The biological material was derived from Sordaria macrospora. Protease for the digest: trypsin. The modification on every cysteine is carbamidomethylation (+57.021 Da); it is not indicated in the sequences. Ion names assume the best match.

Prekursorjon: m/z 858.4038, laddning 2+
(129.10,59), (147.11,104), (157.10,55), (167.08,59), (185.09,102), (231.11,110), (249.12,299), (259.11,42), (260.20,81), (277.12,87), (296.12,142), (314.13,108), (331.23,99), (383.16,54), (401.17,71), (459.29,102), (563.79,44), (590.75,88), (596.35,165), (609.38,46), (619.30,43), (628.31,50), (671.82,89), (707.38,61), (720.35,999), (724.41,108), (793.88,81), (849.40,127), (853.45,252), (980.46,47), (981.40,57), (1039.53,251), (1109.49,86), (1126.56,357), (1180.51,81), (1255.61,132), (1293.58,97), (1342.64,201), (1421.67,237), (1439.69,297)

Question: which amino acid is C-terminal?
Lysine (K)

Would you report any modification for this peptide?
No, nothing to report.

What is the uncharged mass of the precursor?
In daltons, 1714.793, from (m/z − 1.00728) × 2.

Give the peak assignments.
147.11 → y1+ +K
260.20 → y2+ +L
331.23 → y3+ +A
459.29 → y4+ +Q
596.35 → y5+ +H
724.41 → y6+ +Q
853.45 → y7+ +E
1039.53 → y8+ +W
1126.56 → y9+ +S
563.79 → y9++
1255.61 → y10+ +E
628.31 → y10++
1342.64 → y11+ +S
671.82 → y11++
1439.69 → y12+ +P
720.35 → y12++
793.88 → y13++ +F
277.12 → b2+ +EF
129.10 → y1-H2O+
619.30 → y10-H2O++
1421.67 → y12-H2O+
259.11 → b2-H2O+
249.12 → a2+
849.40 → precursor-H2O++
157.10 → internal PS-CO
167.08 → internal PS-H2O
185.09 → internal PS
296.12 → internal PSE-H2O
314.13 → internal PSE
401.17 → internal PSES

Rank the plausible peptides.
* EFPSESWEQHQALK (firm)

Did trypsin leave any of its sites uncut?
None.

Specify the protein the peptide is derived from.
Alpha-mannosidase (SMACR_00353, A0A8S8ZHH8), residues 225 to 238.

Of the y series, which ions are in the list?
y1, y2, y3, y4, y5, y6, y7, y8, y9, y10, y11, y12 and y13.